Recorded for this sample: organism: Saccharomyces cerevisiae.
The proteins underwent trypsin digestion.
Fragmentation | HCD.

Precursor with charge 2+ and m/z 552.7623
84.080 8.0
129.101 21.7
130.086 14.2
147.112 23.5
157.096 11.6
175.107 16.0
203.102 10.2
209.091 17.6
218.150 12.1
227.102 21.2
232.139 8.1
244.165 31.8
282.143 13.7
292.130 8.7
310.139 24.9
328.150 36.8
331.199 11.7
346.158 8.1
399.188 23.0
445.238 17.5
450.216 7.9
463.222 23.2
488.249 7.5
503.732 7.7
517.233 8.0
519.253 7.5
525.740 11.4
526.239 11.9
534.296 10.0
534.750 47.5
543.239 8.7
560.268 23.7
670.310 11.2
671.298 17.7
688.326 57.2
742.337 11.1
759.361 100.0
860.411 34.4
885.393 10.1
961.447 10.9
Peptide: [+42.0106]-TTTAQDNSPK (prob. 99%)
Modifications: acetylation on the N-terminus
Molecular formula: C44H73N13O20
Share of listed intensity explained: 68%
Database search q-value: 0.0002
Observed mass: 1103.510 Da
Order taken from the database: none
Peak labels:
ion	m/z
y1+	147.112
y2+	244.165
y3+	331.199
y4+	445.238
y5+	560.268
y6+	688.326
y7+	759.361
y8+	860.411
y9+	961.447
b3+	346.158
y1-H2O+	129.101
y1-NH3+	130.086
y5-NH3+	543.239
y6-H2O+	670.310
y6-NH3+	671.298
y7-NH3+	742.337
b2-H2O+	227.102
b3-H2O+	328.150
b4-H2O+	399.188
TT-CO internal	175.107
TT internal	203.102
K-NH3 immonium	84.080